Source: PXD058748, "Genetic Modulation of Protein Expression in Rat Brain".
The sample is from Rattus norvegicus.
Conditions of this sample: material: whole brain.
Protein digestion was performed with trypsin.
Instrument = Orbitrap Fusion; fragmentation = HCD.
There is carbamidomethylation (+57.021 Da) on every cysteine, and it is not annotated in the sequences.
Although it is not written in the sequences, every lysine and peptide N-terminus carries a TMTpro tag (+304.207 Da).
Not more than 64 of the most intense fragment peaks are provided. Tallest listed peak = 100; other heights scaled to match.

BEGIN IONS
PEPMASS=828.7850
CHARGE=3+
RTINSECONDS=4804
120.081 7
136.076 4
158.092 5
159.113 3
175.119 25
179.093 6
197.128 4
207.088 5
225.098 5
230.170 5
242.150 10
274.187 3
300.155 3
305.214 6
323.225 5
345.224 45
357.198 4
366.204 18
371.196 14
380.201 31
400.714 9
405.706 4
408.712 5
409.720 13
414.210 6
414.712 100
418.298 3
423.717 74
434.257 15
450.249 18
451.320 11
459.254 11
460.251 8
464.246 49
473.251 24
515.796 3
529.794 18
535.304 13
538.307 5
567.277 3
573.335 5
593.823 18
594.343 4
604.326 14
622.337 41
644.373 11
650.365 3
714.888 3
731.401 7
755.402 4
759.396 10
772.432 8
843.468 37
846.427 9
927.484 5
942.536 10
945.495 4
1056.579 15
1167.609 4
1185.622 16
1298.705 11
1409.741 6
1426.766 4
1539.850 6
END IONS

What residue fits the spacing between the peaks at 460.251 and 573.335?
The match is leucine or isoleucine (L/I): gap 113.084, residue mass 113.084.

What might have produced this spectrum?
ETSHSVLQLENVAQALDAVR
Estimated confidence: confident, 99%
Alternatives: -

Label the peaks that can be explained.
[(158.092, "y1-NH3"), (175.119, "y1"), (207.088, "int(SH-H2O)"), (225.098, "int(SH)"), (242.150, "int(LQ)"), (274.187, "y2"), (300.155, "int(ALD)"), (305.214, "tag ion"), (345.224, "y3"), (371.196, "b4-H2O^2+"), (380.201, "b4^2+"), (414.712, "b5-H2O^2+"), (423.717, "b5^2+"), (434.257, "b1"), (460.251, "y4"), (464.246, "b6-H2O^2+"), (473.251, "b6^2+"), (529.794, "b7^2+"), (535.304, "b2"), (573.335, "y5"), (593.823, "b8^2+"), (594.343, "a3"), (604.326, "b3-H2O"), (622.337, "b3"), (644.373, "y6"), (650.365, "b9^2+"), (714.888, "b10^2+"), (731.401, "a4"), (755.402, "y7-NH3"), (759.396, "b4"), (772.432, "y7"), (843.468, "y8"), (846.427, "b5"), (927.484, "b6-H2O"), (942.536, "y9"), (945.495, "b6"), (1056.579, "y10"), (1167.609, "y11-H2O"), (1185.622, "y11"), (1298.705, "y12"), (1409.741, "y13-NH3"), (1426.766, "y13"), (1539.850, "y14")]

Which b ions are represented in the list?
b1, b2, b3, b4, b5, b6, b7, b8, b9 and b10.

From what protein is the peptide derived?
FYVE and coiled-coil domain-containing protein 1 (Fyco1, D3Z9D2), residues 326 to 345.

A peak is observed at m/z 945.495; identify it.
m/z 945.495 = b6; the first 6 residues (ETSHSV), charge 1+.